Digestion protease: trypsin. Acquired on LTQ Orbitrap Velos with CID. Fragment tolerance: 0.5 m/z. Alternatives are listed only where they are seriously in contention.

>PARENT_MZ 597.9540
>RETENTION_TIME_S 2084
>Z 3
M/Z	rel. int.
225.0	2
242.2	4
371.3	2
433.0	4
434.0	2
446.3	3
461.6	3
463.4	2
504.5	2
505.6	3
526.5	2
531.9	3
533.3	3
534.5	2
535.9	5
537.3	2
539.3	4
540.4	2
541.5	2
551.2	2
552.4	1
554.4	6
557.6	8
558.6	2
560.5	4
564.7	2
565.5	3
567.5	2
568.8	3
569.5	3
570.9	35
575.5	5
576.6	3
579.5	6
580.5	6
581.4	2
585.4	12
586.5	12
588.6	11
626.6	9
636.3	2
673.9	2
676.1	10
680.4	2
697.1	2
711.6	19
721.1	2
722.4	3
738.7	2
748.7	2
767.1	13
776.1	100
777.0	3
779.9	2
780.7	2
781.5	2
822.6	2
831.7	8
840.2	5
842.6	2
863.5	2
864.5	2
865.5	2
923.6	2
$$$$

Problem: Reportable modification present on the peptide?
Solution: No modification to report.

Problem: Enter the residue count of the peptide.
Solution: 15 residues in total.

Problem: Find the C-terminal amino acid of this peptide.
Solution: The residue is arginine (R).

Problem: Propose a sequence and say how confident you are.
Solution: LQEAVDREEFEEAAR, probability 0.99

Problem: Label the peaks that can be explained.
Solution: 446.3 y4, 575.5 y5 +E, 722.4 y6 +F, 568.8 y9^2 +REE, 626.6 y10^2 +D, 676.1 y11^2 +V, 711.6 y12^2 +A, 776.1 y13^2 +E, 840.2 y14^2 +Q, 242.2 b2 +LQ, 541.5 b5 +EAV, 535.9 b9^2, 767.1 y13-H2O^2

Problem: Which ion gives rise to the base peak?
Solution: At m/z 776.1 the ion is y13^2, which denotes the last 13 residues (EAVDREEFEEAAR), charge 2+.

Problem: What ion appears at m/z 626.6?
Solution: At m/z 626.6 the ion is y10^2, which denotes the last 10 residues (DREEFEEAAR), charge 2+.

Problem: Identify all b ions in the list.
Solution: b2, b5 and b9.